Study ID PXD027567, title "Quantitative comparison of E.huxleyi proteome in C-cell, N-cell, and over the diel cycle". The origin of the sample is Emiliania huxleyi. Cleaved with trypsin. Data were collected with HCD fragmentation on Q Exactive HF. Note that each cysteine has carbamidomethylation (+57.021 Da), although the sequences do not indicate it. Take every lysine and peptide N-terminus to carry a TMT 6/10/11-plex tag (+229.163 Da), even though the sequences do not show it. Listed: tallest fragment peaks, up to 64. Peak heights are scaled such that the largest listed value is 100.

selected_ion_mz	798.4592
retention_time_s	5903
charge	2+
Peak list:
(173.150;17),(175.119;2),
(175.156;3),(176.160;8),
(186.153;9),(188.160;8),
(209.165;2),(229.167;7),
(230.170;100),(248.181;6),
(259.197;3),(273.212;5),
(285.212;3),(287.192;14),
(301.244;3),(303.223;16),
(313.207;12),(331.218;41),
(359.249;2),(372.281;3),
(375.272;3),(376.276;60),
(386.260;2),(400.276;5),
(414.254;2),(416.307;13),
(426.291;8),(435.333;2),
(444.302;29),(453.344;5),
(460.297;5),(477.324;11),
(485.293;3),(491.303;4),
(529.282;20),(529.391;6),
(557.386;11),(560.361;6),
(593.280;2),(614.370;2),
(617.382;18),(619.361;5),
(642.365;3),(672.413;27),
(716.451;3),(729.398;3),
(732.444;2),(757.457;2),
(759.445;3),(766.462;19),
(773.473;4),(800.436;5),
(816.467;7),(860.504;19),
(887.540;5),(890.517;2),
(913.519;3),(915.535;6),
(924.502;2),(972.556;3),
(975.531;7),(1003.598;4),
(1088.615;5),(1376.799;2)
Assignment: TIIDSGVGM(ox)TK 99%
Modified residues: oxidation on M9
Elemental formula: C63[13C]8H124N14[15N]2O22S
Calculated mass: 1594.9006 Da
Precursor error: +2.0 ppm
Explained intensity: 70%
Backbone bonds with an ion: 10 of 10
Termini: one end was not made by the enzyme
Order taken from the database: none
Assigned peaks: intact tag at 230.17 | y1 at 376.28 | b1 at 331.22 | b2 at 444.30 | b4 at 672.41 | parent-CH4SO++ at 766.46 | y7-CH4SO at 860.50 | y4-CH4SO at 617.38 | a1 at 303.22 | a2 at 416.31 | b3 at 557.39 | y2 at 477.32 | b2-H2O at 426.29 | b6 at 816.47 | y8-CH4SO at 975.53 | y3-CH4SO at 560.36 | a3 at 529.39 | b7 at 915.54 | y9-CH4SO at 1088.62 | y2-NH3 at 460.30 | a7 at 887.54 | y6-CH4SO at 773.47 | b5 at 759.45 | b8 at 972.56 | y5-CH4SO at 716.45 | y1-NH3 at 359.25 | y7 at 924.50